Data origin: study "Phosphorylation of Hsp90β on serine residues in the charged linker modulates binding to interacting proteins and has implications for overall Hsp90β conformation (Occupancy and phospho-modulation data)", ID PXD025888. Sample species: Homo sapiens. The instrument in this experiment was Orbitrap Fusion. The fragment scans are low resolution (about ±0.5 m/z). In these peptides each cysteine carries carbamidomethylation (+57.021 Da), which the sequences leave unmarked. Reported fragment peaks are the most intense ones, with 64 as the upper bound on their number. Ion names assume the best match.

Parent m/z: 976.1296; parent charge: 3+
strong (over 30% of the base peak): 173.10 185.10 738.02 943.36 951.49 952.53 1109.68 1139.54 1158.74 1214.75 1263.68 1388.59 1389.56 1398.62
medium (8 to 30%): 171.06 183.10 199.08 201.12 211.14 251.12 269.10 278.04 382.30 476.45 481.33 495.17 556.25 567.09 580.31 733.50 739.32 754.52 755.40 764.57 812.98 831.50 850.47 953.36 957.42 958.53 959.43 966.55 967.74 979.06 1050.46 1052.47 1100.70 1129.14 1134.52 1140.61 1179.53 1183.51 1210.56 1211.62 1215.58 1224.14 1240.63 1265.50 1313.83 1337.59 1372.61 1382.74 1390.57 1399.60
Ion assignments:
y1: 185.10
y6: 755.40
y8: 951.49
y8²⁺: 476.45
y9: 1052.47
y10: 1139.54
y11: 1210.56
y21²⁺: 1158.74
y23²⁺: 1263.68
y19-H2O²⁺: 1050.46
b9-H2O: 957.42
y21-H3PO4²⁺ or y20²⁺: 1109.68
y23-H3PO4²⁺ or y22²⁺: 1214.75
y13 or y26²⁺: 1398.62
precursor-H3PO4³⁺: 943.36
y8 iso1: 952.53
y10 iso1: 1140.61
y11 iso1: 1211.62
Best match: MAPTPIPTR(+10)S(ph)PSDSSTASTPVAEQIER(+10), probability 40%; MAPTPIPTR(+10)SPS(ph)DSSTASTPVAEQIER(+10), probability 20%; MAPTPIPTR(+10)SPSDS(ph)STASTPVAEQIER(+10), probability 20%; MAPTPIPTR(+10)SPSDSS(ph)TASTPVAEQIER(+10), probability 10%
The fragments leave the site open.
Protein match: Drebrin (DBN1, Q16643) | Protein positions: 328-354 | Protein's organism: Homo sapiens